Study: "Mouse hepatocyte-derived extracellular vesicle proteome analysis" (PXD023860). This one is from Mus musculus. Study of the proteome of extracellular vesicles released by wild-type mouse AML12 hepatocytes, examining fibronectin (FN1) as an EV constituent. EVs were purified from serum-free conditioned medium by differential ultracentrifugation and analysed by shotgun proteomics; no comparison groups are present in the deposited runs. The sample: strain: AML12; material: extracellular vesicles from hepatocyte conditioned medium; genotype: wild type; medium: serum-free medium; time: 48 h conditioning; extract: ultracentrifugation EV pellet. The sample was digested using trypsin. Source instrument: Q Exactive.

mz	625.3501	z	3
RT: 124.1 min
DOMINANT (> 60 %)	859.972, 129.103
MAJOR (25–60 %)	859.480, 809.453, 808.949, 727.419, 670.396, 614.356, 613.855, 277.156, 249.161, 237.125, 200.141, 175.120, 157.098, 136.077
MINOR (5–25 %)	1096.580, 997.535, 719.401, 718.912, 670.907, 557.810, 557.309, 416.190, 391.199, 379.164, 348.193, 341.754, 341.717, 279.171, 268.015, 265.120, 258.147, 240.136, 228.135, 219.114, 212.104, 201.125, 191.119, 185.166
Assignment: GVTYNIIVEALQNQRR
How sure: high, 90%
Modified residues: none | Precursor error: +6.1 ppm | Cleavages seen: 7 of 15 | Organism: Mus musculus | Measured neutral mass: 1873.028 Da | Stretches of unproven order: G1-V2, V8-R15
Identified fragments:
- 129.10: a2+
- 727.42: y12++
- 859.48: y14++
- 237.13: TY-CO internal
- 136.08: Imm-Y
- 809.45: y13++ M+1
- 614.36: y10++ M+1
- 157.10: b2+
- 613.86: y10++
- 808.95: y13++
- 175.12: y1+
- 200.14: NI-CO internal
- 670.40: y11++
- 258.15: b3+
- 557.81: y9++ M+1
- 240.14: b3-H2O+
- 379.16: TYN internal
- 557.31: y9++
- 228.14: NI internal
- 201.13: VT internal
- 391.20: YNI internal
- 265.12: TY internal
- 1096.58: y9-NH3+
- 718.91: y12-NH3++